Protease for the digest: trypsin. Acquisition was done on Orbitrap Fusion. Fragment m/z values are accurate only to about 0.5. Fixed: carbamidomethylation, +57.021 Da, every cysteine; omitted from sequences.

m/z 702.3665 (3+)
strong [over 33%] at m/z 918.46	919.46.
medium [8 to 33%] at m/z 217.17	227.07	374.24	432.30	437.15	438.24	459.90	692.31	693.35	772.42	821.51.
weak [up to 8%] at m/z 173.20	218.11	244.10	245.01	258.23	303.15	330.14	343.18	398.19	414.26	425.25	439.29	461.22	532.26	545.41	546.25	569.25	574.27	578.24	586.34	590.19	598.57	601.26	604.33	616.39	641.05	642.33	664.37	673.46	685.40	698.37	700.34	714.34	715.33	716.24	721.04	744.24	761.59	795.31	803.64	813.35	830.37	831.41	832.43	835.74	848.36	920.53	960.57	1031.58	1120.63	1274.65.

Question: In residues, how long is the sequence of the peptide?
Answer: The peptide is 19 residues long.

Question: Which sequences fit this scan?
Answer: MLSEIGTVENIPEFIEGVK
Confidence: 99%

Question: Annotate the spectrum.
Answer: 217.17 [a2], 227.07 [b2-H2O], 303.15 [y3], 414.26 [y4-H2O], 432.30 [y4], 459.90 [y8++], 461.22 [b4], 545.41 [y5], 546.25 [a5], 574.27 [b5], 692.31 [y6], 698.37 [b13-H2O++], 714.34 [b7-H2O], 821.51 [y7], 831.41 [b8], 832.43 [b8 M+1], 918.46 [y8], 919.46 [y8 M+1], 960.57 [b9], 1031.58 [y9], 1274.65 [y11]